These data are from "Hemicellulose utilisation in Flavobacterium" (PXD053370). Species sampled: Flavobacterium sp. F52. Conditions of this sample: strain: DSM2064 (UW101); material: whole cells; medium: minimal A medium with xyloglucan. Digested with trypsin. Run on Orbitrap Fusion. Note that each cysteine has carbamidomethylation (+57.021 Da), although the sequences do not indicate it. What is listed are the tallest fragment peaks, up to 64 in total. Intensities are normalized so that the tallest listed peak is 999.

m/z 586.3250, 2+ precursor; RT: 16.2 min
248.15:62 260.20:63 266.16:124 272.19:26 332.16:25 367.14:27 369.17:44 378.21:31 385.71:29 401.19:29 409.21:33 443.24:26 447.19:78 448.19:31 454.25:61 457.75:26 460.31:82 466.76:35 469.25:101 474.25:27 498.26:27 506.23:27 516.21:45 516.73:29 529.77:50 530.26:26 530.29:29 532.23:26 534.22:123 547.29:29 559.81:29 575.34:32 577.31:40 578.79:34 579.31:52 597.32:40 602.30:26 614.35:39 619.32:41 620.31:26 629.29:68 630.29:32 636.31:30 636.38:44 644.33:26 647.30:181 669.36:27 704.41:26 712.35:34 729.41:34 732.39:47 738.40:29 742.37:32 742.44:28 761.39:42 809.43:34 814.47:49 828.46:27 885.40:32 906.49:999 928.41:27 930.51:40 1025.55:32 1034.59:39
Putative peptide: HKPAYDSILK, near certain
Calculated monoisotopic mass: 1170.6397 Da; Error: -3.6 ppm; Matched intensity: 55%; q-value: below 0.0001
Fragment annotation: 906.49 is y8; 647.30 is int. PAYDSI; 266.16 is b2; 534.22 is int. PAYDS; 460.31 is y4; 447.19 is int. PAYD; 260.20 is y2; 248.15 is b2-H2O; 579.31 is b5-H2O; 597.32 is b5; 1034.59 is y9; 712.35 is b6; 809.43 is y7; 575.34 is y5; 1025.55 is b9; 738.40 is y6; 332.16 is int. PAY